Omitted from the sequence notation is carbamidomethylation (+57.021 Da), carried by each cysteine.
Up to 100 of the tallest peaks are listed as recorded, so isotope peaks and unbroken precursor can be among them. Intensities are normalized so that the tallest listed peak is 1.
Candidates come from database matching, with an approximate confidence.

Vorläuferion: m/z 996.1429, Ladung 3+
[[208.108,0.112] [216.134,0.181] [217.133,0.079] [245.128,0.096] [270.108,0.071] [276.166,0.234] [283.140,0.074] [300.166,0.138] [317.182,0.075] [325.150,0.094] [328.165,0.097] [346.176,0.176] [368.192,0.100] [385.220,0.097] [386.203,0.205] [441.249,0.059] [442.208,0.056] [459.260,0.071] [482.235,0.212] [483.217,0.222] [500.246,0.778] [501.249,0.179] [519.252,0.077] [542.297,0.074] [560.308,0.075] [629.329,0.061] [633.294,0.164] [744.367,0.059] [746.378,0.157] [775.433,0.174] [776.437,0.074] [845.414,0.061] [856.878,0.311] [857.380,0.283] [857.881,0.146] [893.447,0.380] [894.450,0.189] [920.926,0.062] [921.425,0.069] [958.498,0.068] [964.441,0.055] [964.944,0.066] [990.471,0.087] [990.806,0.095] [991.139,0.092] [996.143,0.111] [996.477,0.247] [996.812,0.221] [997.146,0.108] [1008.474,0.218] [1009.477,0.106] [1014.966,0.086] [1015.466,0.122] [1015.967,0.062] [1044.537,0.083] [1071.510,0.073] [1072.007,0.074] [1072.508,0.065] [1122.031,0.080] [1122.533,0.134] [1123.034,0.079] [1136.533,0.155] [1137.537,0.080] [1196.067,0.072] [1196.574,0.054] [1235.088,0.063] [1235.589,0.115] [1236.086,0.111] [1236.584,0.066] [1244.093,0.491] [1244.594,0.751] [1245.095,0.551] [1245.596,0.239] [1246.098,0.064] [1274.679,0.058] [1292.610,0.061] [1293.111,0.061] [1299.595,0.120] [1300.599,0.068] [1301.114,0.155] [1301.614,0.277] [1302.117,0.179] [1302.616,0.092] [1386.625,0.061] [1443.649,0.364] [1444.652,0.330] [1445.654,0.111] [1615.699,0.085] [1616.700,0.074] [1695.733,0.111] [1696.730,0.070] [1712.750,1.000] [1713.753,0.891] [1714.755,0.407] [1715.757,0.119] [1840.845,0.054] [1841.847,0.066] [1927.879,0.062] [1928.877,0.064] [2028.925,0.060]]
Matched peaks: y2 (276.166) | y4 (519.252) | y5 (633.294) | y6 (746.378) | y7 (893.447) | y8 (1008.474) | y9 (1136.533) | y10 (1299.595) | y11 (1386.625) | y12 (1443.649) | y14 (1615.699) | y15 (1712.750) | y15^2+ (856.878) | y16 (1840.845) | y16^2+ (920.926) | y17 (1927.879) | y17^2+ (964.441) | y18 (2028.925) | y18^2+ (1014.966) | y19^2+ (1071.510) | y20^2+ (1122.031) | y22^2+ (1244.093) | y23^2+ (1301.114) | b4 (386.203) | b5 (500.246) | b7 (744.367) | b8 (845.414) | b9 (958.498) | b12 (1274.679) | y15-NH3 (1695.733) | y22-H2O^2+ (1235.088) | y22-NH3^2+ (1235.589) | y23-NH3^2+ (1292.610) | b4-H2O (368.192) | b5-H2O (482.235) | b5-NH3 (483.217) | b12-NH3^2+ (629.329) | precursor-NH3^3+ (990.471) | precursor^3+ (996.143) | SK internal (216.134) | PF-CO internal (217.133) | PF internal (245.128) | PGD internal (270.108) | GKN internal (300.166) | TSK internal (317.182) | PFT-H2O internal (328.165) | PFT internal (346.176) | PFTL internal (459.260) | PFTLT internal (560.308) | b5 isotope (501.249) | y15^2+ isotope (857.380) | y15^2+ 2nd isotope (857.881) | y7 isotope (894.450) | y16^2+ isotope (921.425) | y17^2+ isotope (964.944) | precursor-NH3^3+ isotope (990.806) | precursor-NH3^3+ 2nd isotope (991.139) | precursor^3+ isotope (996.477) | precursor^3+ 2nd isotope (996.812) | precursor^3+ 3rd isotope (997.146) | y8 isotope (1009.477) | y18^2+ isotope (1015.466) | y18^2+ 2nd isotope (1015.967) | y19^2+ isotope (1072.007) | y19^2+ 2nd isotope (1072.508) | y20^2+ isotope (1122.533) | y20^2+ 2nd isotope (1123.034) | y9 isotope (1137.537) | y22-NH3^2+ isotope (1236.086) | y22-NH3^2+ 2nd isotope (1236.584) | y22^2+ isotope (1244.594) | y22^2+ 2nd isotope (1245.095) | y22^2+ 3rd isotope (1245.596) | y23-NH3^2+ isotope (1293.111) | y10 isotope (1300.599) | y23^2+ isotope (1301.614) | y23^2+ 2nd isotope (1302.117) | y23^2+ 3rd isotope (1302.616) | y12 isotope (1444.652) | y12 2nd isotope (1445.654) | y14 isotope (1616.700) | y15-NH3 isotope (1696.730) | y15 isotope (1713.753) | y15 2nd isotope (1714.755) | y15 3rd isotope (1715.757) | y16 isotope (1841.847) | y17 isotope (1928.877)
First choice: AEGKNPFTLTSKPGDGSYQDFLNNETR, secure, 99%
PTMs: none
Molecular formula: C129H196N36O46
Theoretical neutral mass: 2985.4104 Da
Mass error: -1.2 ppm
Cleavages seen: 19 of 26
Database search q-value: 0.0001
Taxon: Roseburia intestinalis
Observed mass: 2985.407 Da

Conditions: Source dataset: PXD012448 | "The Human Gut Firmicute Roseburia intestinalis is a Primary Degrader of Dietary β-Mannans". Source organism: Roseburia intestinalis L1-82. Conditions of this sample: strain: L1-82; genome: PRJNA30005; medium: YCFA with 0.5% glucose; time: mid-exponential phase. Digested with trypsin. The fragmentation method was HCD, and the measurements were made on Q Exactive.